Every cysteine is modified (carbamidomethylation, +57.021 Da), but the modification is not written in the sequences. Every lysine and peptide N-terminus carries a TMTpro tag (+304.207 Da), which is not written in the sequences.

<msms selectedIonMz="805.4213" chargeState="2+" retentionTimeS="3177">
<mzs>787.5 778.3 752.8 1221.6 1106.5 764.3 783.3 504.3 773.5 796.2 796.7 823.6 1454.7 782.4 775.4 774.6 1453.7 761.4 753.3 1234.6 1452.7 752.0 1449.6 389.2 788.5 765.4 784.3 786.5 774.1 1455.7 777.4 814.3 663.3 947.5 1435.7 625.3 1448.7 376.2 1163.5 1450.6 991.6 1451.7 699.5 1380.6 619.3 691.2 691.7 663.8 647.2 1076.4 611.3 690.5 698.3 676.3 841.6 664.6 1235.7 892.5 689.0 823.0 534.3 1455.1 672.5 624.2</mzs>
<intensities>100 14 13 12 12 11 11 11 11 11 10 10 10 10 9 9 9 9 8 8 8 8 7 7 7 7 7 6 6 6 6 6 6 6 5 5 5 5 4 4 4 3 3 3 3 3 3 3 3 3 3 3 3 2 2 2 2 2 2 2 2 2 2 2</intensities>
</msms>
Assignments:
- 389.2: y3
- 504.3: y4
- 619.3: y5
- 947.5: y9
- 1076.4: y10
- 1163.5: y11
- 1234.6: y12
- 376.2: b1
- 534.3: b3
- 663.3: b4
- 764.3: b5
- 892.5: b7
- 991.6: b8
- 1106.5: b9
- 1221.6: b10
- 1435.7: b12
- 796.2: p-H2O 2+
- 765.4: b5 13C
- 1235.7: y12 13C
Best hit: AASETGAVDDTLR
Estimated probability: 0.99
Mods: only the fixed ones; Chemical formula: C60[13C]7H113N17[15N]2O26; Precursor mass error: +0.0 ppm; Intensity explained: 25%; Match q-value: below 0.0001; Source protein: UDP-glucose 4-epimerase (KY5_0153c, A0A291Q0G1); Protein positions: 326-338; Protein's organism: Streptomyces formicae

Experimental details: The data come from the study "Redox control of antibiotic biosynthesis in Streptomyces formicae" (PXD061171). Taxon: Streptomyces formicae. Experimental condition: material: whole-cell biomass; medium: SFM agar; time: 5 days growth. Cleaved with trypsin. Instrument: Orbitrap Eclipse, CID. Fragments were measured at unit resolution, so match them within 0.5 m/z.